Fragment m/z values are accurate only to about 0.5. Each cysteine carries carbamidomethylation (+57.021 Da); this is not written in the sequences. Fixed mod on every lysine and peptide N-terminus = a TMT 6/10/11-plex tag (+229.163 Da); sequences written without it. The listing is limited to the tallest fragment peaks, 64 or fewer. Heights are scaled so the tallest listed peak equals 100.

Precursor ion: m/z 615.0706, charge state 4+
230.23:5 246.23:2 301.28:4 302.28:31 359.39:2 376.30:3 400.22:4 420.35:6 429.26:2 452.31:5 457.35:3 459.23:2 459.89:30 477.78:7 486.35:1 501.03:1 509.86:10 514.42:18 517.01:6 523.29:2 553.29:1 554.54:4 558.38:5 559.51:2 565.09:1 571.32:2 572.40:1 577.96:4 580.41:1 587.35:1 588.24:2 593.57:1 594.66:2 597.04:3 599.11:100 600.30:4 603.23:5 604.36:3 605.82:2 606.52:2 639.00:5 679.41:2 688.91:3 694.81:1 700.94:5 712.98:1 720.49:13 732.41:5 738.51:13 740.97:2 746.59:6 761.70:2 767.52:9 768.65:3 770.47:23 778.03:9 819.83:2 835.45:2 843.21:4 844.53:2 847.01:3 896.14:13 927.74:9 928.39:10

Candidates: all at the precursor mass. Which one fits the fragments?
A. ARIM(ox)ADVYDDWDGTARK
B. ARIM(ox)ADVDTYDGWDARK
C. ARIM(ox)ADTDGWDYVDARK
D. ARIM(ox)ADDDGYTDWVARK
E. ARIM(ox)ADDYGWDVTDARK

Answer: E
Counting the matched b and y ions gives 13 for A, 13 for B, 11 for C, 14 for D and 19 for E.

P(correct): 99%
Peak identities: {"b1": 301.28, "y3(2+)": 302.28, "y1": 376.30, "b6(2+)": 452.31, "b2": 457.35, "y6(2+)": 459.89, "b7(2+)": 509.86, "y2-H2O": 514.42, "y9(2+)": 639.00, "y10(2+)": 720.49, "b11(2+) or b5-H2O": 770.47, "y11(2+)": 778.03, "b14(2+)": 928.39}